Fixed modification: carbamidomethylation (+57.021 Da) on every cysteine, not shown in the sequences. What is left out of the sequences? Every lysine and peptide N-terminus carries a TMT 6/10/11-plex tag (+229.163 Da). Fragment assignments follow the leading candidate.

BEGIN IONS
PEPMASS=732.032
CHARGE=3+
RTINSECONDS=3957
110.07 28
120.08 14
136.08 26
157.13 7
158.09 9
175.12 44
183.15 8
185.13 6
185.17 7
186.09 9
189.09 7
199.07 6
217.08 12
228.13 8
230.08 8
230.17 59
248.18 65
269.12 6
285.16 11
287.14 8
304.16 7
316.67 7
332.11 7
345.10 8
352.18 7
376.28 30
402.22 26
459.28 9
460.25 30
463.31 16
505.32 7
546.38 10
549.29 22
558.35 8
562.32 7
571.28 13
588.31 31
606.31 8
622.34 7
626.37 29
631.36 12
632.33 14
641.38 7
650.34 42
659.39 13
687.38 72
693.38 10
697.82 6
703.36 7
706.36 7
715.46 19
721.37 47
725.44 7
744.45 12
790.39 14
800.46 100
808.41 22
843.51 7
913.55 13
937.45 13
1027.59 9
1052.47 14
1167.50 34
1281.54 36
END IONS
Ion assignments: y1 (175.12); y2 (304.16); y4 (460.25); y5 (588.31); y6 (687.38); y7 (800.46); y8 (913.55); y9 (1027.59); b2 (402.22); b3 (549.29); b4 (650.34); b5 (721.37); b6 (808.41); b7 (937.45); b8 (1052.47); b9 (1167.50); b10 (1281.54); y1-NH3 (158.09); y2-NH3 (287.14); y5-NH3 (571.28); b4-H2O (632.33); b5-H2O (703.36); b6-H2O (790.39); a4 (622.34); a5 (693.38); internal QG (186.09); internal SE-CO (189.09); internal SE-H2O (199.07); internal SE (217.08); internal NI (228.13); internal DN (230.08); internal VQG (285.16); internal SED (332.11); internal DDN (345.10); immonium F (120.08); cleaved tag (230.17)
Peptide candidates:
1) GDFTASEDDNIIVQGVER - 99%
PTMs: only the fixed ones
Formula: C90[13C]4H149N24[15N]O35
Share of listed intensity explained: 67%
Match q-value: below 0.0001
Protein's organism: Synechococcus elongatus

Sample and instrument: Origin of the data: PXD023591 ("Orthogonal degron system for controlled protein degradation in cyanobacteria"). The specimen is from Synechococcus elongatus PCC 7942 = FACHB-805. Recorded for this sample: strain: PCC 7942; method: TMT labelling, nanoLC-MS/MS Q Exactive HF-X, HCD DDA; mixed conditions: uninduced, 2 h induced, 4 h induced degron system (3 replicates each). The peptides come from proteins digested with trypsin.